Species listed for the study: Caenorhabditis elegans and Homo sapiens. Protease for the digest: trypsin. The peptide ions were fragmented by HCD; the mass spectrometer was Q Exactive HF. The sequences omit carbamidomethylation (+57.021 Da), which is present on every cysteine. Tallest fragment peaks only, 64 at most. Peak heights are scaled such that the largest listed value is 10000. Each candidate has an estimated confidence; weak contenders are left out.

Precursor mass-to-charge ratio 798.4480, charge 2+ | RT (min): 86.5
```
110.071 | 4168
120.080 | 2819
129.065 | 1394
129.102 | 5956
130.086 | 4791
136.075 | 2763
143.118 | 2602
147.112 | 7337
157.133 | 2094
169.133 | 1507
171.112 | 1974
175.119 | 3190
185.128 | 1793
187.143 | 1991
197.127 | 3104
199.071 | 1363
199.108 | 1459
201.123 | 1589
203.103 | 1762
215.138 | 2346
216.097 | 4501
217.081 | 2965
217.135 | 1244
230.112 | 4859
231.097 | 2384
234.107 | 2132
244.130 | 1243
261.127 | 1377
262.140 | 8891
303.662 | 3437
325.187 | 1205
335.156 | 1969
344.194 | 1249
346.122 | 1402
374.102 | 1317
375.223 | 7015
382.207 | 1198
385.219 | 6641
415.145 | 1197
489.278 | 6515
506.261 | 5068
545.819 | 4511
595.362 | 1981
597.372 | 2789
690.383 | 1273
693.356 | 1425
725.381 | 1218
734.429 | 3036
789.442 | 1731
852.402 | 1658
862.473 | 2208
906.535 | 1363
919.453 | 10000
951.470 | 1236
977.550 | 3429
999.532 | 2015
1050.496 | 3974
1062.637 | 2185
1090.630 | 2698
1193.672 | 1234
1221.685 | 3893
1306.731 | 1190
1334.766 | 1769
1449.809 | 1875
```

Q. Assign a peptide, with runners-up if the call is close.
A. {"RLDLVHTAALMLDK": "99%"}

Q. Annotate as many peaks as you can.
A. immonium H at 110.071 | y1-H2O at 129.102 | y1-NH3 at 130.086 | y1 at 147.112 | internal AL-CO at 157.133 | internal AL at 185.128 | y2-H2O at 244.130 | y2 at 262.140 | y3 at 375.223 | b3 at 385.219 | b9^2 at 489.278 | y4 at 506.261 | b10^2 at 545.819 | b5 at 597.372 | y6 at 690.383 | b6 at 734.429 | precursor-H2O^2 at 789.442 | y8 at 862.473 | b9 at 977.550 | y9 at 999.532 | a10 at 1062.637 | b10 at 1090.630 | y11-H2O at 1193.672 | b11 at 1221.685 | b12 at 1334.766
Probable second peptide in the scan: TEDSLMPEEEFLR (2+, m/z 798.36): y1 at 175.119 | b2 at 231.097 | b3 at 346.122 | y5 at 693.356 | y7 at 919.453 | y8 at 1050.496